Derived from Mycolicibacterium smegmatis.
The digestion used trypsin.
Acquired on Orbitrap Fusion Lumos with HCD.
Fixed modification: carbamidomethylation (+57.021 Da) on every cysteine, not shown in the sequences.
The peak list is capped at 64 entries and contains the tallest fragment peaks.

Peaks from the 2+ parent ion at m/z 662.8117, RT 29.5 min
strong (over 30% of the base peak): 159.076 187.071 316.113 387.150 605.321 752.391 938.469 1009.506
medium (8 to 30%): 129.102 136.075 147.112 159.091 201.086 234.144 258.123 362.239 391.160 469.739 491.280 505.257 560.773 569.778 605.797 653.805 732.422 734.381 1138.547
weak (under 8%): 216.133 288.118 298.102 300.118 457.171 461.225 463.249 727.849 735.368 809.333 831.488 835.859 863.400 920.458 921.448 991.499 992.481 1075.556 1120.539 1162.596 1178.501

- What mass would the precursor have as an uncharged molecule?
  (m/z − 1.00728) × 2 = 1323.609 Da.

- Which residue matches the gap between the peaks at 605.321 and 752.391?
  It works out to 147.070, which fits phenylalanine (F) (residue mass 147.068).

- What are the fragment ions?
  129.102: y1-H2O
147.112: y1
159.076: a2
159.091: W immonium
187.071: b2
201.086: int. AE
216.133: y2-H2O
234.144: y2
258.123: int. AW
288.118: a3
298.102: b3-H2O
316.113: b3
362.239: y3
387.150: b4
391.160: int. FNE
461.225: y7-NH3(2+)
469.739: y7(2+)
491.280: y4
505.257: y8(2+)
560.773: y9-H2O(2+)
569.778: y9(2+)
605.321: y5
653.805: prec-H2O(2+)
734.381: y6-H2O
735.368: y6-NH3
752.391: y6
920.458: y7-H2O
921.448: y7-NH3
938.469: y7
991.499: y8-H2O
992.481: y8-NH3
1009.506: y8
1120.539: y9-H2O
1138.547: y9
1178.501: b10

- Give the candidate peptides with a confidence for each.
  DAEAWFNEKSK
Estimated probability: 99%
Other contenders: none
Apparently also in the isolation window: YSDEVAVVTGASK (2+), giving y5 463.249, y8 732.422, y9 831.488, y11 1075.556, y12 1162.596